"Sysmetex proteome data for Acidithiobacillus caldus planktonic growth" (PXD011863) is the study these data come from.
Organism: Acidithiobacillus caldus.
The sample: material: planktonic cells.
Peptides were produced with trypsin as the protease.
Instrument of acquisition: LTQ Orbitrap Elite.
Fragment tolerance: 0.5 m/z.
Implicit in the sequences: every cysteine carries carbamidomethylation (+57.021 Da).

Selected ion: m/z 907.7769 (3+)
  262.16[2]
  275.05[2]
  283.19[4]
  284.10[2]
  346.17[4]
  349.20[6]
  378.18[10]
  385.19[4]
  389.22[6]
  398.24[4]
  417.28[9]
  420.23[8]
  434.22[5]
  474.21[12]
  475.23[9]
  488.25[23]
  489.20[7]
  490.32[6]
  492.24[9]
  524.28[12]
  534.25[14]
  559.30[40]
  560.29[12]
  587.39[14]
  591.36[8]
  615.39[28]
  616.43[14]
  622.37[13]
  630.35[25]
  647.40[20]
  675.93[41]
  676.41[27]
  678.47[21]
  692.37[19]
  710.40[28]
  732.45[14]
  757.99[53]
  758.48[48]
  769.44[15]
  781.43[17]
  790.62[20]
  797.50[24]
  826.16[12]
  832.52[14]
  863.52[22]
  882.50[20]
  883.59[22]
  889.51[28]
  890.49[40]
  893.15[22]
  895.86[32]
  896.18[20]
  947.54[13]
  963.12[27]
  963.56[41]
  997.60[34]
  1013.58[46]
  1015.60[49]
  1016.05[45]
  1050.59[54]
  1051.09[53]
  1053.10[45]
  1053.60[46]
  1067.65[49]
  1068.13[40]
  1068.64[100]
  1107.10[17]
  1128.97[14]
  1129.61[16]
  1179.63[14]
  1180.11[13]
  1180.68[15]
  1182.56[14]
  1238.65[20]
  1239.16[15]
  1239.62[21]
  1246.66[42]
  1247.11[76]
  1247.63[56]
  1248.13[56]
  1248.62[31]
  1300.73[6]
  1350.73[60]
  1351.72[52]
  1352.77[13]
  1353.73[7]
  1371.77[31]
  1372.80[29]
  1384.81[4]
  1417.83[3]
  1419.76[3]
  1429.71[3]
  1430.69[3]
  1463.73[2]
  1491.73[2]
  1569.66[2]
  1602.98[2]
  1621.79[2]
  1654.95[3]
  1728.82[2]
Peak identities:
y3 389.22
y6 710.40
y9 1067.65
y10 1182.56
y12 1350.73
y12^2 675.93
y13 1463.73
y13^2 732.45
y17^2 963.12
y19^2 1068.13
b3 474.21
b4 587.39
b6 797.50
b8 997.60
b11 1371.77
b14 1654.95
y6-H2O 692.37
a2 283.19
a6 769.44
a7 882.50
y9^2 or y4-H2O 534.25
y12 iso1 1351.72
b11 iso1 1372.80
Call: FYYLPILSNM(ox)IPADPEMSAYIEK
How sure: highly likely, 90%
Modifications: oxidation on M10
Formula: C127H189N25O37S2
Calculated mass: 2720.3118 Da
Matched intensity: 25%
Bond coverage: 10 of 22
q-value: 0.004
Neutral mass: 2720.309 Da
Residues whose order the peaks leave open: F1-Y3, P5-I6, L7-S8, N9-M10, P12-A13, P15-M17, S18-Y20, I21-K23